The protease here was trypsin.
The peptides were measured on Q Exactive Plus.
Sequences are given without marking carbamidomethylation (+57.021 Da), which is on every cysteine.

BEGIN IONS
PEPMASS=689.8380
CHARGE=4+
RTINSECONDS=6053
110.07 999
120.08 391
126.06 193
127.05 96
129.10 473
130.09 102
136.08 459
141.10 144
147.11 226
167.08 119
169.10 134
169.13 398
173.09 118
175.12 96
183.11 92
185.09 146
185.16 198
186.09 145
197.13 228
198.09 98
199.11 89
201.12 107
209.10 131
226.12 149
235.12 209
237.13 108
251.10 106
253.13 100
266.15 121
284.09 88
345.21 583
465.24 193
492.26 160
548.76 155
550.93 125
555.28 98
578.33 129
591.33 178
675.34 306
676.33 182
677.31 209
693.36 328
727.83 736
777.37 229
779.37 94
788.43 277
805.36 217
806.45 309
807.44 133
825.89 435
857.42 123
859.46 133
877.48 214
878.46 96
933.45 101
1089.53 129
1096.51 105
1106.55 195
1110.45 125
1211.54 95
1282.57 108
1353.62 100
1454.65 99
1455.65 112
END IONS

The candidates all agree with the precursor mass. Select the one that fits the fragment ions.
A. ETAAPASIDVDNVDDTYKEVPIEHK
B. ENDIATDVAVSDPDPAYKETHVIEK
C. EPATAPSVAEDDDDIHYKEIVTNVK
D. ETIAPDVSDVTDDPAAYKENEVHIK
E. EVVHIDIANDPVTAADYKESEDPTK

E

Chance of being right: 99%
Marked peaks: 147.11 (y1), 345.21 (y3), 805.36 (y7), 933.45 (y8), 1096.51 (y9), 548.76 (y9^2+), 1211.54 (y10), 1282.57 (y11), 1353.62 (y12), 677.31 (y12^2+), 1454.65 (y13), 727.83 (y13^2+), 777.37 (y14^2+), 825.89 (y15^2+), 550.93 (y15^3+), 465.24 (b4), 578.33 (b5), 693.36 (b6), 806.45 (b7), 877.48 (b8), 1106.55 (b10), 129.10 (y1-H2O), 130.09 (y1-NH3), 675.34 (b6-H2O), 788.43 (b7-H2O), 859.46 (b8-H2O), 1089.53 (b10-NH3), 201.12 (a2), 169.13 (internal-PV-CO), 173.09 (internal-TA), 186.09 (internal-AN), 197.13 (internal-PV), 199.11 (internal-PT), 237.13 (internal-VH), 555.28 (internal-PVTAAD), 110.07 (immonium H), 136.08 (immonium Y), 1455.65 (y13 iso1)